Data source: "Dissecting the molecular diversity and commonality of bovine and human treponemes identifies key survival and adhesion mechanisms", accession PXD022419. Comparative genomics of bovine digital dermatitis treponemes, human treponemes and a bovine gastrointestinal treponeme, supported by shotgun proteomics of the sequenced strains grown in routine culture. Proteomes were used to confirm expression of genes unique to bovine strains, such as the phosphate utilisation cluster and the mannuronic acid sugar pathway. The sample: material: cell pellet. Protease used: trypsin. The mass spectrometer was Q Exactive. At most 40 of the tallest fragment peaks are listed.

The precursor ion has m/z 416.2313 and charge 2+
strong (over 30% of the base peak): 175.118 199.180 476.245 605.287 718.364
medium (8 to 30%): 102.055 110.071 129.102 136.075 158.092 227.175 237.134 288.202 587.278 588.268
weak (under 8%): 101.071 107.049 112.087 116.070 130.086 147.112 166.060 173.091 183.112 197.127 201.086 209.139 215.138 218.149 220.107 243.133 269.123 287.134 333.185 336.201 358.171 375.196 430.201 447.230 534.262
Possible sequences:
1. LIETAER	99%
Molecular formula: C35H62N10O13; Calculated monoisotopic mass: 830.4498 Da; Error: -2.1 ppm; Bonds covered: 5 of 6; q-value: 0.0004; From protein: Uncharacterized protein (HMPREF9195_01359, A0AA87TGH2); Residues whose order the peaks leave open: A5-E6
What each peak is: 102.06 = imm E; 112.09 = imm R-NH3; 158.09 = y1-NH3; 173.09 = internal-TA; 175.12 = y1; 199.18 = a2; 201.09 = internal-AE; 215.14 = internal-IE-CO; 227.18 = b2; 243.13 = internal-IE; 287.13 = y2-NH3; 358.17 = y3-NH3; 375.20 = y3; 476.25 = y4; 587.28 = y5-H2O; 605.29 = y5; 718.36 = y6
Apparently also in the isolation window: VHVTDYSNASR, 3+, precursor 416.87. Ions: 237.13 = b2; 333.19 = y3; 336.20 = b3; 447.23 = y4; 534.26 = y5